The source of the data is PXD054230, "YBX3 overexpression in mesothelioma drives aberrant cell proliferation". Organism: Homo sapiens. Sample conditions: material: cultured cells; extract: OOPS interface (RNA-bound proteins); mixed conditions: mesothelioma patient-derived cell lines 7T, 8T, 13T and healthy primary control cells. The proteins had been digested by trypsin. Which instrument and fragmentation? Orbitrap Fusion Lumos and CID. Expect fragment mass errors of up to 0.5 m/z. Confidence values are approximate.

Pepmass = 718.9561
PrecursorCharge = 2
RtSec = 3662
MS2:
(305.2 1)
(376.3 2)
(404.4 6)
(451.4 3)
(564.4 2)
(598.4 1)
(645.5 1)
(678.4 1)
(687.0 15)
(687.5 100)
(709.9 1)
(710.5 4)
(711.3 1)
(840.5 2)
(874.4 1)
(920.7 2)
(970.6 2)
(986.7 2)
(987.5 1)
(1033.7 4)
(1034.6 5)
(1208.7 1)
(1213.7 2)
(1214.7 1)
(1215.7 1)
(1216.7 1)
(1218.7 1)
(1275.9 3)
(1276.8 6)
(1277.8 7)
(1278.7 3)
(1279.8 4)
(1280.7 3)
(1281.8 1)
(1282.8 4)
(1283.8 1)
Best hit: [TMTpro]-VIQNNLK[TMTpro] (prob. 90%)
Molecular formula: C52[13C]14H115N13[15N]4O17; Precursor mass error: -2.2 ppm; Source protein: Nidogen-2 (NID2, Q14112); Species: Homo sapiens; Observed mass: 1435.898 Da
Peak identities: 451.4 y1, 564.4 y2, 1033.7 y6, 404.4 b1, 645.5 b3, 986.7 b6, 376.3 a1